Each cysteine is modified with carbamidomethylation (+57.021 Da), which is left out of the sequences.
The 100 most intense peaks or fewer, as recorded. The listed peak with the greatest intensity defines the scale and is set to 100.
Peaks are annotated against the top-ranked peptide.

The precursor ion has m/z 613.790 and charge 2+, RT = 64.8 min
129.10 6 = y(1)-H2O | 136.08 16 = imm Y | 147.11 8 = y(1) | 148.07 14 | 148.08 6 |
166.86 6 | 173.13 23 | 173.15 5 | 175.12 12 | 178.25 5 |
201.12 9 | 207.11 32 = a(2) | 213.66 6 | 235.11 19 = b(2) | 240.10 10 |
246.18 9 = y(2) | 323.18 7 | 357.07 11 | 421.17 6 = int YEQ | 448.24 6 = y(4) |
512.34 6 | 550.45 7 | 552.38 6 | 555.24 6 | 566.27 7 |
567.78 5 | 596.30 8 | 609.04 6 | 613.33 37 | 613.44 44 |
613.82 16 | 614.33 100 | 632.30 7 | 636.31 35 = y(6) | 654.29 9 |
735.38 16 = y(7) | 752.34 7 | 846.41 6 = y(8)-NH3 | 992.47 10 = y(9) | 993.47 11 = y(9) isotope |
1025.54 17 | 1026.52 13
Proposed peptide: AYEQVGMSDVK
P(correct): 0.99
Modified residues: none | Measured neutral mass: 1225.565 Da | Order not shown by the fragments: A1-Y2, E3-Q4, G6-M7, S8-D9

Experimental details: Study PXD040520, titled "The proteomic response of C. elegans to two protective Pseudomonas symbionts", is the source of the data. Sampled organism(s): Caenorhabditis elegans. Experimental condition: material: whole body; genotype: wild type; treatment: Pseudomonas lurida MYb11; time: 12 h post L4 (young adult); medium: peptone-free medium plates. The digest was prepared with trypsin. Measured on Orbitrap Fusion Lumos (HCD).